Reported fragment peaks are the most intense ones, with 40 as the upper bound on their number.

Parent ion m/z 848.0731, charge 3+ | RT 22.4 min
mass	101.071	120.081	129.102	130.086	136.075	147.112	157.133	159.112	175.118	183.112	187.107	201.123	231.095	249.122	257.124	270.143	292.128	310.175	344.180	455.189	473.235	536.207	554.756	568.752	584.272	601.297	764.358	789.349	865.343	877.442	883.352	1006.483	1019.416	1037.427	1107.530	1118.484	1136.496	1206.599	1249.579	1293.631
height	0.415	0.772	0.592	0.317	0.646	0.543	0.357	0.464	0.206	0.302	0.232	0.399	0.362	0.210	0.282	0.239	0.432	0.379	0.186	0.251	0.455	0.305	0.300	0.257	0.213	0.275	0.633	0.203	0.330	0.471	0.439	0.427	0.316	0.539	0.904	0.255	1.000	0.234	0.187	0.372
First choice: EFAPH[+57.0215]EDPGVISVTEIYQYYK
How sure: 45%
Competing matches: [+57.0215]-EFAPHEDPGVISVTEIYQYYK 10%; E[+57.0215]FAPHEDPGVISVTEIYQYYK 5%; EFAPHE[+57.0215]DPGVISVTEIYQYYK 5%
Precursor neutral mass: 2541.197 Da
Identified fragments under the best match: 101.071: immonium Q; 120.081: immonium F; 129.102: y1-H2O; 130.086: y1-NH3; 136.075: immonium Y; 147.112: y1; 159.112: internal-SV-CO; 183.112: internal-IS-H2O; 187.107: internal-SV; 201.123: internal-IS; 231.095: internal-TE; 249.122: a2; 292.128: internal-YQ; 310.175: y2; 344.180: internal-TEI; 455.189: internal-YQY; 473.235: y3; 536.207: internal-PH[+57.0215]ED; 568.752: b10++; 584.272: y4-NH3; 601.297: y4; 764.358: y5; 865.343: b7-H2O; 877.442: y6; 883.352: b7; 1006.483: y7; 1019.416: b9-H2O; 1037.427: b9; 1107.530: y8; 1118.484: b10-H2O; 1136.496: b10; 1206.599: y9; 1249.579: b11; 1293.631: y10

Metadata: The protease used was trypsin. Instrument and fragmentation method: Q Exactive HF, HCD.